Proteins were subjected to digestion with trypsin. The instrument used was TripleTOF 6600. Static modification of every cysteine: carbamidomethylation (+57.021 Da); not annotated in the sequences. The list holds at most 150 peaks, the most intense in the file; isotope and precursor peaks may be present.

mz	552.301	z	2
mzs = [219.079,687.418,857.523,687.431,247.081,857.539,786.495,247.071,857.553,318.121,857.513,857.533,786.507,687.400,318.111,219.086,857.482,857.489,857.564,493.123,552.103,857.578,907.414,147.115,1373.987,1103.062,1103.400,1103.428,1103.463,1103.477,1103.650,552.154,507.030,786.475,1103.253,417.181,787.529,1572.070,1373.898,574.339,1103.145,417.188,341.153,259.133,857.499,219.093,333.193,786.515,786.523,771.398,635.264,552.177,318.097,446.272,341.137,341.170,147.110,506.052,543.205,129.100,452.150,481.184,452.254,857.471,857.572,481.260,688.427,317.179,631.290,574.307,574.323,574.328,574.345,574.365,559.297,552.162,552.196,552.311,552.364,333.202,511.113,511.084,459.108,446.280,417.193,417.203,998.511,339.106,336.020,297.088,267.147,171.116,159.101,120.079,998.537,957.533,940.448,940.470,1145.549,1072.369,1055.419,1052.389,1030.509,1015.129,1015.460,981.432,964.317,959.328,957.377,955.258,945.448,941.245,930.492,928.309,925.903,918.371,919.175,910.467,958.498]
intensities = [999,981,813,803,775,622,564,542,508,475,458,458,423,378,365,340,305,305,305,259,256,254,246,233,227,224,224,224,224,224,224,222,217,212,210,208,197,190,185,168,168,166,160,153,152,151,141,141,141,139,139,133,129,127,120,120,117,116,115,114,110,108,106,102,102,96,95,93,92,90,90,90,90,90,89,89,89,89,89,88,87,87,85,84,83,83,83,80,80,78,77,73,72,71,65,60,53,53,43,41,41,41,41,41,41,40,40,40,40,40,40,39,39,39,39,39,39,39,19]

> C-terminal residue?
Lysine [K].

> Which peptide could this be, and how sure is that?
- DMAVLQLWK - very strong

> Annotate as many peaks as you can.
147.12,y1
219.08,a2
247.07,b2
318.11,b3
333.19,y2
417.18,b4
446.28,y3
574.34,y4
687.42,y5
688.43,y5 M+1
771.40,b7
786.50,y6
857.52,y7
940.47,b8-NH3

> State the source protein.
glutathione transferase (LOC107929953, A0A1U8LQY5), residues 94 to 102.

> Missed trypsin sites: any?
The peptide contains none.

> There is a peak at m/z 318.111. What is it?
Assignment for m/z 318.111: b3, i.e. the first 3 residues (DMA), charge 1+.

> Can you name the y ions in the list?
y1, y2, y3, y4, y5, y6 and y7.